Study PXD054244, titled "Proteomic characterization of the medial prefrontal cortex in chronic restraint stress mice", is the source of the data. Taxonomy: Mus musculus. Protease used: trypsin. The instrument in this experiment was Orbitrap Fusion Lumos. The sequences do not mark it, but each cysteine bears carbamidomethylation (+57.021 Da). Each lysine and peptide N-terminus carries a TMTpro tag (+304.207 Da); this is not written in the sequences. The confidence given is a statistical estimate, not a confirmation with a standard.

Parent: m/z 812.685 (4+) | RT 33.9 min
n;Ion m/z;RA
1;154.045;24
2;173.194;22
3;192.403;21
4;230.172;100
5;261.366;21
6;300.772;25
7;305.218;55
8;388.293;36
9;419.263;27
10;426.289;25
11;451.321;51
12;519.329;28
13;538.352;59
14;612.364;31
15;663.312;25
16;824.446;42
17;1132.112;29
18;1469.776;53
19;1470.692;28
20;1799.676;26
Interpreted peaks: 305.218 cleaved tag, 419.263 b1, 426.289 b2^2, 451.321 y1, 519.329 b3^2, 538.352 y2, 612.364 b4^2, 824.446 y6, 1132.112 b10-NH3^2
Best candidate: NKWWYDKGECGSGGGDSK [highly likely]
Modifications: only the fixed ones | Calculated monoisotopic mass: 3246.6874 Da | Bonds covered: 7 of 17 | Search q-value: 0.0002